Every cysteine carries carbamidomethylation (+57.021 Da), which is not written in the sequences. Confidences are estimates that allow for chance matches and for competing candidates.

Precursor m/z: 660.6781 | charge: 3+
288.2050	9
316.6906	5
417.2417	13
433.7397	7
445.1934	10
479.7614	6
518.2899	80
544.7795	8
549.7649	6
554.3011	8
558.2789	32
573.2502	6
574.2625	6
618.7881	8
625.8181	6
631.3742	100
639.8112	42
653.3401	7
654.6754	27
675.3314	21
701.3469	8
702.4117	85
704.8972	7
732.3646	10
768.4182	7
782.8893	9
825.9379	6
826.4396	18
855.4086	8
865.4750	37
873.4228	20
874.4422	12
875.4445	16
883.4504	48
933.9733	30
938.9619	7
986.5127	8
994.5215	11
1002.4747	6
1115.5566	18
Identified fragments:
y2+ +LR 288.2050
y3+ +E 417.2417
y4+ +T 518.2899
y5+ +L 631.3742
y6+ +A 702.4117
y7+ +Y 865.4750
y8+ +E 994.5215
y9++ +I 554.3011
y13++ 768.4182
y14++ +D 825.9379
y15++ +D 883.4504
y16++ +T 933.9733
b4+ 445.1934
b5+ +Q 573.2502
b6+ +K 701.3469
b8+ +TA 873.4228
b9+ +I 986.5127
b10+ +E 1115.5566
b10++ 558.2789
b11++ +Y 639.8112
b12++ +A 675.3314
y15-H2O++ 874.4422
b8-H2O+ 855.4086
b10-NH3++ 549.7649
precursor-H2O+++ 654.6754
Proposed peptide: LTDDQKTAIEYALTELR (prob. 99%)
Theoretical neutral mass: 1979.0211 Da
Error: -4.4 ppm
Intensity explained: 84%
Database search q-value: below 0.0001

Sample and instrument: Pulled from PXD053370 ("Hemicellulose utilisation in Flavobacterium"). The sample originates from Flavobacterium sp. F52. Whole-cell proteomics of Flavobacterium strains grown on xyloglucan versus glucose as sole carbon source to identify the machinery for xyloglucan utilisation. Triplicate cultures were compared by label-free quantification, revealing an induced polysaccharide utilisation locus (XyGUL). Recorded for this sample: strain: DSM2064 (UW101); material: whole cells; medium: minimal A medium with glucose. The digesting enzyme was trypsin. The mass spectrometer was Orbitrap Fusion.